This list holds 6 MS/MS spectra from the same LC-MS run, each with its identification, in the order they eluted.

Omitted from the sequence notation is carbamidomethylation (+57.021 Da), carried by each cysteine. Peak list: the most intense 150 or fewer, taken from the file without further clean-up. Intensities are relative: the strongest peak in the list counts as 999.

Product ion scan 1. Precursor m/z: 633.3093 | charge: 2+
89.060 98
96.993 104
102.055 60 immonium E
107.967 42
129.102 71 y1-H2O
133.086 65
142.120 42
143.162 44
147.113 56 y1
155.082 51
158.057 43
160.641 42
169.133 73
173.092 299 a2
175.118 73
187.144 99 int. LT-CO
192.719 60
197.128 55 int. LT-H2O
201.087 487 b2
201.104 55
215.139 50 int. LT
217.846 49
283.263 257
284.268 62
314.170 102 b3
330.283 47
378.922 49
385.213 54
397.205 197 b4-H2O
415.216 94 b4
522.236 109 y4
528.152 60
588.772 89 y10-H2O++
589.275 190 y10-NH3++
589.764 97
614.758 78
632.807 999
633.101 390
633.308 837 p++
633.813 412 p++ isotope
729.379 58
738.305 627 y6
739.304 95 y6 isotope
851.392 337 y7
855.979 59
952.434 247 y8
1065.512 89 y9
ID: AELTISESCQK (99%)
Monoisotopic mass: 1264.5969 Da | Precursor mass error: +5.6 ppm | Bond coverage: 6 of 10 | Source protein: Transmembrane protein 132E (Tmem132e, Q6IEE6) | Observed mass: 1264.604 Da | Stretches of unproven order: A1-E2, S6-E7, S8-Q10

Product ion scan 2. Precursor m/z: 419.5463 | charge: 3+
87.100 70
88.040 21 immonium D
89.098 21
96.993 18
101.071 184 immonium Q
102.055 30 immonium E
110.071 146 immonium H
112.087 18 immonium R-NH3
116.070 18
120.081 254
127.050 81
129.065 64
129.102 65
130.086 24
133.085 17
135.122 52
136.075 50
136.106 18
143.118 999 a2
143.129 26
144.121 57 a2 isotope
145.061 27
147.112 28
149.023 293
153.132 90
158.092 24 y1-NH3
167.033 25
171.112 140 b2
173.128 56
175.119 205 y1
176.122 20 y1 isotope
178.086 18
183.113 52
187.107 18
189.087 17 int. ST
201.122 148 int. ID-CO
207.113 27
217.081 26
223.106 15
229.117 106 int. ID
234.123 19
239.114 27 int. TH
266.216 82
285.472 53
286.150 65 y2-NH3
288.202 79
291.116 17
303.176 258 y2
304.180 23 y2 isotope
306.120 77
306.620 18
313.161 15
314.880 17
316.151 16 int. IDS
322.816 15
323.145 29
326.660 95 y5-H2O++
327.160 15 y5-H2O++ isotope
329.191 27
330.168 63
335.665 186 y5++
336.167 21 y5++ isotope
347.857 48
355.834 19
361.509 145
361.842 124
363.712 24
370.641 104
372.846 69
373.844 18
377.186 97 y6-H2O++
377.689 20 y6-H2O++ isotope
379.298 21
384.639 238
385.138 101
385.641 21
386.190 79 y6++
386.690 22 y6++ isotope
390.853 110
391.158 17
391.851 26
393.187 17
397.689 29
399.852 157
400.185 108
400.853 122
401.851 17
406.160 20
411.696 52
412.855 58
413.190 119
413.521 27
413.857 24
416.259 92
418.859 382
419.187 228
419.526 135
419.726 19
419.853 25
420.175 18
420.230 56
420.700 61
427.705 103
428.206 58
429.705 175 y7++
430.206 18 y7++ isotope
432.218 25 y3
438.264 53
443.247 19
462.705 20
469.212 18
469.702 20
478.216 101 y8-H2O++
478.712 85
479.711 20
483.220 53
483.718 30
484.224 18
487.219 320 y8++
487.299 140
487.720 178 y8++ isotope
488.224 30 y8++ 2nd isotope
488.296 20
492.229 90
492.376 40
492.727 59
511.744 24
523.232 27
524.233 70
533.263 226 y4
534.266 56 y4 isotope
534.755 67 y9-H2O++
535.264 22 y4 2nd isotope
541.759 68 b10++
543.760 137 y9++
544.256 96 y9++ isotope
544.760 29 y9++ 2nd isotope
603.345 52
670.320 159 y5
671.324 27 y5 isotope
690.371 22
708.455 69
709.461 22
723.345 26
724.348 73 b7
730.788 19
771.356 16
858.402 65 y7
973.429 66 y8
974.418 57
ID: GIIDSTHTEQR (99%)
Monoisotopic mass: 1255.6157 Da | Precursor mass error: +1.1 ppm | Bond coverage: 9 of 10 | Source protein: Plasma membrane calcium-transporting ATPase 2 (Atp2b2, Q9R0K7) | Observed mass: 1255.617 Da | Stretches of unproven order: G1-I2

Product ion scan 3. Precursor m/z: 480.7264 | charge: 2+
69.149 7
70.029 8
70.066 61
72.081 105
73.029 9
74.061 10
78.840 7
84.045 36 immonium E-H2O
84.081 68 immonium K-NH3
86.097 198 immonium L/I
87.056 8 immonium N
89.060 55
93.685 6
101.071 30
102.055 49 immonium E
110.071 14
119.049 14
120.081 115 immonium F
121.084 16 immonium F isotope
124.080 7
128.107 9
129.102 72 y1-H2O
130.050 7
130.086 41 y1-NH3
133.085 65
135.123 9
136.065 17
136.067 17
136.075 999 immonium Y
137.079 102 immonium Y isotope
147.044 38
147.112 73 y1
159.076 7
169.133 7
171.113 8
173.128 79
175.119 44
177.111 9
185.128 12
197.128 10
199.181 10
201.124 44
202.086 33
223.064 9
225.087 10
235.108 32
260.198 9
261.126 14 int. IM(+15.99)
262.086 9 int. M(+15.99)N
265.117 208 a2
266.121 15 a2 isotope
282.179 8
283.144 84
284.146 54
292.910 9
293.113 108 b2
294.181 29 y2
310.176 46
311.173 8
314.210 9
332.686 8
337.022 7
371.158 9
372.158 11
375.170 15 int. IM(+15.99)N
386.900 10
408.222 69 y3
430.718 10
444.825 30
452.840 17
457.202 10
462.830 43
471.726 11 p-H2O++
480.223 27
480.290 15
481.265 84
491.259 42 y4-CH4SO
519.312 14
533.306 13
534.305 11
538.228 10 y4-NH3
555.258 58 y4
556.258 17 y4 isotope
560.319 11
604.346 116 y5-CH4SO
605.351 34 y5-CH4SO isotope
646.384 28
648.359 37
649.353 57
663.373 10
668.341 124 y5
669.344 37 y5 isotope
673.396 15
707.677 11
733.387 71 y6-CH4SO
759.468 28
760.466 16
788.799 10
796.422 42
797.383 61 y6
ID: YEIM(+15.99)NFK (99%)
Monoisotopic mass: 959.4423 Da | Precursor mass error: -4.2 ppm | Bond coverage: 6 of 6 | Source protein: Metabotropic glutamate receptor 5 (Grm5, Q3UVX5) | Observed mass: 959.438 Da | Stretches of unproven order: none

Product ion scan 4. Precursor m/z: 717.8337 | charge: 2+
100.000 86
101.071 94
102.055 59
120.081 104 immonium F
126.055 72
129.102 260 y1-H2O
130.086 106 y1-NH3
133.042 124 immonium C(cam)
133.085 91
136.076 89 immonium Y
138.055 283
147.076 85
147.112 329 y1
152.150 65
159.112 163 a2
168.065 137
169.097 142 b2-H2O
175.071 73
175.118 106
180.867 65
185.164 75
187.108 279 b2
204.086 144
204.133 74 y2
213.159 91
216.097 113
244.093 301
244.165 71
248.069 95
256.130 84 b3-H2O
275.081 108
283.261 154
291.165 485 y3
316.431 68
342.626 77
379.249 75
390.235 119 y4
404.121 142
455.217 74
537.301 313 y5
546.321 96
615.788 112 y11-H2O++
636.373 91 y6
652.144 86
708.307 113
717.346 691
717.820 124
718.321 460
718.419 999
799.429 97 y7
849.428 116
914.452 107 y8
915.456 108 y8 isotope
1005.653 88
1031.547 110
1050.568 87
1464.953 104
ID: VSSSCDYVFVSGK (99%)
Monoisotopic mass: 1433.6497 Da | Precursor mass error: +2.2 ppm | Bond coverage: 9 of 12 | Source protein: Transmembrane protein 132E (Tmem132e, Q6IEE6) | Observed mass: 1433.653 Da | Stretches of unproven order: V1-S2, S3-C5

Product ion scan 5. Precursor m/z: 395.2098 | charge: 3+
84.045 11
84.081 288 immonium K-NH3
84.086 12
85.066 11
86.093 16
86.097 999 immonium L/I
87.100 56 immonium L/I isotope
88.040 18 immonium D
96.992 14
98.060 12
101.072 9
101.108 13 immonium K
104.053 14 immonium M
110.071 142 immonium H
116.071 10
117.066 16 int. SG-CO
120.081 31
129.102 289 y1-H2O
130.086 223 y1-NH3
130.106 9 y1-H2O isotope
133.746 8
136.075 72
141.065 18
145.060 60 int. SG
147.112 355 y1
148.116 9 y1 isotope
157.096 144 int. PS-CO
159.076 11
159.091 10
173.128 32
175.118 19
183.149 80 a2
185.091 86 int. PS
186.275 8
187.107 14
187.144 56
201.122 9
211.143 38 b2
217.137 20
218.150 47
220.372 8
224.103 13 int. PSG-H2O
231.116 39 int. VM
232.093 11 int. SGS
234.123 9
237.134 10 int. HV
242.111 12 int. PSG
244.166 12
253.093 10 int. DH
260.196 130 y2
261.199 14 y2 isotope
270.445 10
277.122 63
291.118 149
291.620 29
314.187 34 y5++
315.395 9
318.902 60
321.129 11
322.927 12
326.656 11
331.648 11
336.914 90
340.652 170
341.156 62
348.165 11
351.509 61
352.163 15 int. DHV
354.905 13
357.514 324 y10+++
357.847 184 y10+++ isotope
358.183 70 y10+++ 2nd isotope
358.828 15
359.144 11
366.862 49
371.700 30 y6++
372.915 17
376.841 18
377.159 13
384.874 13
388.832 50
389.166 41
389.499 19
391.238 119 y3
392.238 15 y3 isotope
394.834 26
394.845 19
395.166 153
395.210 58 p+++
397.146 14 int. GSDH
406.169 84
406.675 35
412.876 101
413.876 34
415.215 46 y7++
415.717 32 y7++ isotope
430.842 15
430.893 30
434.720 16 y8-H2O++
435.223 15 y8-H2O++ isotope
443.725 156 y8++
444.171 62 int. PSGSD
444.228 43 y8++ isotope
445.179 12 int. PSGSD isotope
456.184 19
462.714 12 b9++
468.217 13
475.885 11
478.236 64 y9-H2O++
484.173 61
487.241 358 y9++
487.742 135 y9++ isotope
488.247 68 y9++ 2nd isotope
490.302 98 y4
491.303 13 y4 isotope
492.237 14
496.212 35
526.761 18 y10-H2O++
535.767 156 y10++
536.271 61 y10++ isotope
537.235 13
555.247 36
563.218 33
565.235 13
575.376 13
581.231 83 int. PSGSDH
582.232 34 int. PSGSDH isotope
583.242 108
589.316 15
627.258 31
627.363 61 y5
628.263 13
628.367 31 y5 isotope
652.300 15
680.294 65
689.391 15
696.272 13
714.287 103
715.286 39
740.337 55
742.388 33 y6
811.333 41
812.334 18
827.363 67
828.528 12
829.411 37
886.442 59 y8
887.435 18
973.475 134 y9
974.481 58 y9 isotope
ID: LPSGSDHVMLK (99%)
Monoisotopic mass: 1182.6067 Da | Precursor mass error: +0.7 ppm | Bond coverage: 10 of 10 | Source protein: Neural cell adhesion molecule 1 (Ncam1, P13595) | Observed mass: 1182.608 Da | Stretches of unproven order: none

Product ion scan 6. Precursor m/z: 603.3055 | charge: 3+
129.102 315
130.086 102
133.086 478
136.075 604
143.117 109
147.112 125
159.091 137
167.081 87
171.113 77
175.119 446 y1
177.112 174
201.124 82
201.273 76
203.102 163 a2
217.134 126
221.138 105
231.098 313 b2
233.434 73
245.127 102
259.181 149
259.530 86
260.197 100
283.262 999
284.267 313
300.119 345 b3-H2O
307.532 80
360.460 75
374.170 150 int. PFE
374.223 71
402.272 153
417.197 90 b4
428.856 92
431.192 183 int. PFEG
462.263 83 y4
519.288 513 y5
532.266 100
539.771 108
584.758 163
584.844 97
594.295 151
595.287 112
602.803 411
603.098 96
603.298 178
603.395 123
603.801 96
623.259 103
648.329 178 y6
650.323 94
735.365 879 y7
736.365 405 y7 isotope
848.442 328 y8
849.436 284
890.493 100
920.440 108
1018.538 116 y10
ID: TESVPFEGLLSEGSSIR (99%)
Monoisotopic mass: 1806.9000 Da | Precursor mass error: -2.9 ppm | Bond coverage: 9 of 16 | Source protein: Seizure 6-like protein (Sez6l, Q6P1D5) | Observed mass: 1806.895 Da | Stretches of unproven order: T1-E2, S3-V4, P5-E7, G8-L9, S14-I16

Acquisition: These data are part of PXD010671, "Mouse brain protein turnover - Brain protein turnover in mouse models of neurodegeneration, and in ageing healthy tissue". Sample: Mus musculus. Recorded for this sample: medium: heavy lysine (13C6-lysine) diet. Protein cleavage by trypsin. The measurements used Q Exactive as the mass spectrometer and HCD for fragmentation.